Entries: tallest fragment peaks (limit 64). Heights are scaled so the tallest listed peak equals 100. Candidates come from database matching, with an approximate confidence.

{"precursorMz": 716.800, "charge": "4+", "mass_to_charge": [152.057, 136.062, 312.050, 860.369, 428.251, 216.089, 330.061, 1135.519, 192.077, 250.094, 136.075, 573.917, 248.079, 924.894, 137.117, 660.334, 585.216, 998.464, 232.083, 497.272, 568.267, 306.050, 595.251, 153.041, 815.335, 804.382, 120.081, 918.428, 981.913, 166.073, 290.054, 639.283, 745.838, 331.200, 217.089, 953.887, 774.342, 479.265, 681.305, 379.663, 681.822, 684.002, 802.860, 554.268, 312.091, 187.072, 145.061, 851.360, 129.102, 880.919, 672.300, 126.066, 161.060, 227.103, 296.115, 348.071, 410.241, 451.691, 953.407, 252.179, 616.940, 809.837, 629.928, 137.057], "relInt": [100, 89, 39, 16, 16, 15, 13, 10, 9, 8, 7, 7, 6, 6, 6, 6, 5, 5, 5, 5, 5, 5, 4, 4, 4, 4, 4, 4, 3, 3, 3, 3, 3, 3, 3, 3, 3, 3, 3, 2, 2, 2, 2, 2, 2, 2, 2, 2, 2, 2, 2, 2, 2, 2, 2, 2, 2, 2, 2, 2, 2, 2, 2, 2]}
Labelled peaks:
| m/z | ion |
|---|---|
| 331.20 | y3 |
| 428.25 | y4 |
| 595.25 | y5 |
| 379.66 | y6^2+ |
| 815.34 | y7 |
| 451.69 | y8^2+ |
| 639.28 | b5 |
| 998.46 | b8 |
| 1135.52 | b9 |
| 568.27 | b9^2+ |
| 681.31 | b11^2+ |
| 745.84 | b12^2+ |
| 774.34 | b13^2+ |
| 802.86 | b14^2+ |
| 860.37 | b15^2+ |
| 573.92 | b15^3+ |
| 924.89 | b16^2+ |
| 616.94 | b16^3+ |
| 953.41 | b17^2+ |
| 981.91 | b18^2+ |
| 129.10 | y1-H2O |
| 410.24 | y4-H2O |
| 497.27 | y5-H3PO4 |
| 660.33 | y6-H3PO4 |
| 804.38 | y8-H3PO4 |
| 918.43 | y10-H3PO4 |
| 672.30 | b11-H2O^2+ |
| 851.36 | b15-H2O^2+ |
| 585.22 | internal PEEGGD |
| 136.08 | imm. Y |
Best hit: TEDRHPVYHPEEGGDEGGSGYS(ph)PPSK [very strong]
Calculated mass: 2863.1723 Da; Matched intensity: 28%; Measured neutral mass: 2863.171 Da; Residues the ladder does not order: T1-H5, P6-Y8, P10-E11, P24-K26

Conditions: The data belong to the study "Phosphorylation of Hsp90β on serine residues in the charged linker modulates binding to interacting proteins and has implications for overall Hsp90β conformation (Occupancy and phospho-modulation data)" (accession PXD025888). The analysed material came from Homo sapiens. Measurements were performed with Orbitrap Fusion as the instrument.